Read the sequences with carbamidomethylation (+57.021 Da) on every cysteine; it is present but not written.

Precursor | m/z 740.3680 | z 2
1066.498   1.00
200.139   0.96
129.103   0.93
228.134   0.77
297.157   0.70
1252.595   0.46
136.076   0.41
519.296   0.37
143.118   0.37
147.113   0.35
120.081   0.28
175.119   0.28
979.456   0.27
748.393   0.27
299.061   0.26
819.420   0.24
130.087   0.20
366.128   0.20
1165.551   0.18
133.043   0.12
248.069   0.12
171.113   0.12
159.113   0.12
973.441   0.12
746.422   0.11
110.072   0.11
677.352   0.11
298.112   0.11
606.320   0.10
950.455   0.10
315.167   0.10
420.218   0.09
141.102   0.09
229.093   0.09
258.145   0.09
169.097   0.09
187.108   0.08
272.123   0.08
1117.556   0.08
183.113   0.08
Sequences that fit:
* NLSVSCAAASVASSR (near certain)
Modifications: only the fixed ones
Elemental formula: C58H102N20O23S
Precursor mass error: +4.5 ppm
Bonds covered: 11 of 14
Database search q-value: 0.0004
Species: Homo sapiens
Precursor neutral mass: 1478.721 Da
Stretches of unproven order: N1-L2, A12-S14
Annotation:
  133.043 imm C(cam)
  143.118 internal VA-CO
  159.113 internal SV-CO
  169.097 internal SV-H2O
  171.113 internal VA
  175.119 y1
  187.108 internal SV
  200.139 a2
  228.134 b2
  248.069 internal SC
  258.145 internal ASV
  297.157 b3-H2O
  315.167 b3
  420.218 y4
  519.296 y5
  606.320 y6
  677.352 y7
  748.393 y8
  819.420 y9
  979.456 y10
  1066.498 y11
  1165.551 y12
  1252.595 y13

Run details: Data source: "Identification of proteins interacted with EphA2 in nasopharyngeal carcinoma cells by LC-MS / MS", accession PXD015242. The material is from Homo sapiens. Conditions of this sample: strain: 5-8F nasopharyngeal carcinoma cell line; material: cell lysate; health: nasopharyngeal carcinoma; extract: anti-EphA2 co-immunoprecipitate, SDS-PAGE in-gel tryptic digest. Digestion of the proteins employed trypsin. The mass spectrometer used was Q Exactive, with HCD as the fragmentation method.